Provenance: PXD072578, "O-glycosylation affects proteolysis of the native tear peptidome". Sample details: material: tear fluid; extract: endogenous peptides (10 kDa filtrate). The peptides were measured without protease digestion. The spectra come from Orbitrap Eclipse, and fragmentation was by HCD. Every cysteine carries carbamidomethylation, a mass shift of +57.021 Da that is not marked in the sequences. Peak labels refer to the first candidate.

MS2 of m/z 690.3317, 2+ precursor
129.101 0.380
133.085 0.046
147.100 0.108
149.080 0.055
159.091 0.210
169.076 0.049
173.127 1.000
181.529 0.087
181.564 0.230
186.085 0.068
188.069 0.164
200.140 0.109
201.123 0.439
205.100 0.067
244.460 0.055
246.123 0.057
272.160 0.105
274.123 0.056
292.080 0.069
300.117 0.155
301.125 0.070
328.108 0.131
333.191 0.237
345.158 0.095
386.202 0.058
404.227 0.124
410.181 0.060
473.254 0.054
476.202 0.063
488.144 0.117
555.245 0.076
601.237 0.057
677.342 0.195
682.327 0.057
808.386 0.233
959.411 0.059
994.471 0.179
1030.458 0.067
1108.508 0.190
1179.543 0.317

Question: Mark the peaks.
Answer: 205.100 (y1) | 333.191 (y2) | 404.227 (y3) | 677.342 (y5) | 808.386 (y6) | 994.471 (y7) | 1108.508 (y8) | 1179.543 (y9) | 201.123 (b2) | 272.160 (b3) | 386.202 (b4) | 959.411 (b8-NH3) | 1030.458 (b9-NH3) | 173.127 (a2) | 186.085 (int. AN) | 200.140 (int. AK) | 274.123 (int. CL) | 292.080 (int. MC) | 345.158 (int. CLA) | 473.254 (int. CLAK) | 476.202 (int. MCLA) | 159.091 (imm(W))

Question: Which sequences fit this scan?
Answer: {"SLANWMCLAKW": "99%"}